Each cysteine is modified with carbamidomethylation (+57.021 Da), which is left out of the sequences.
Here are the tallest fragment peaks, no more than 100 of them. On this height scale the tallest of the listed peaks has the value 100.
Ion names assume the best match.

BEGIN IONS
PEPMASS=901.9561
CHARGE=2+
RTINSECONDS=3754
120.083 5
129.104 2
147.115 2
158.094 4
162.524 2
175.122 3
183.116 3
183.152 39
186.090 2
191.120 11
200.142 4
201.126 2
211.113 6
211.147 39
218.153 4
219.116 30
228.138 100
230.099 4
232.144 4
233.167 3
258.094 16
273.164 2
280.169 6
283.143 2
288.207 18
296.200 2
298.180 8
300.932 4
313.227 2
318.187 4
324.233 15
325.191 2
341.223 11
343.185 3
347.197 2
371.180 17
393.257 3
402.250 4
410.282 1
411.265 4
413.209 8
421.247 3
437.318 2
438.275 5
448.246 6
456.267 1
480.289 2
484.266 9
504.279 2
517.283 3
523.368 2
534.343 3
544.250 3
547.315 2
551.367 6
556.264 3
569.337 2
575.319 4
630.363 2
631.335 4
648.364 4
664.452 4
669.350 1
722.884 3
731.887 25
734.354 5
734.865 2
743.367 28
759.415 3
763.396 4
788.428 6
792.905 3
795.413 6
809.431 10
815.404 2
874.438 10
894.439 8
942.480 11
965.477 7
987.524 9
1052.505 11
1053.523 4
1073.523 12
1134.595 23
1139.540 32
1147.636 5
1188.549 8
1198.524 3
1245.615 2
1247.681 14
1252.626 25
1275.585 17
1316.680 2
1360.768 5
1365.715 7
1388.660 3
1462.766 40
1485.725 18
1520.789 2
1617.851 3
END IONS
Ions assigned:
immonium F: 120.083
y1-NH3: 158.094
y1: 175.122
a2: 191.120
b2: 219.116
internal PLS-H2O: 280.169
y2: 288.207
internal PLS: 298.180
b3: 318.187
internal PLSN(+0.98): 413.209
y4: 504.279
internal PLSN(+0.98)M: 544.250
y5: 575.319
y13-H2O++: 734.354
y13++: 743.367
y14++: 792.905
y7: 795.413
y8: 942.480
y9: 1073.523
y10: 1188.549
y11: 1275.585
y12: 1388.660
y13: 1485.725
Candidate sequences:
* AFVPLSN(+0.98)MFGYATDLR, probability 0.99
Mods: deamidation on N7 | Elemental formula: C83H123N19O24S | Calculated mass: 1801.8709 Da | Intensity explained: 25% | Protein: Elongation factor G (fusA, A0A1D2JVD7) | Species: Brochothrix thermosphacta | Residues the ladder does not order: A1-F2, G10-Y11, T13-D14

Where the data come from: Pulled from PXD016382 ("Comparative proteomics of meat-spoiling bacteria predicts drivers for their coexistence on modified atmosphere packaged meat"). Conditions of this sample: material: bacterial cells; medium: meat simulation medium; time: exponential growth phase. Digestion of the proteins employed trypsin. Spectra from Q Exactive HF-X, fragmentation method HCD.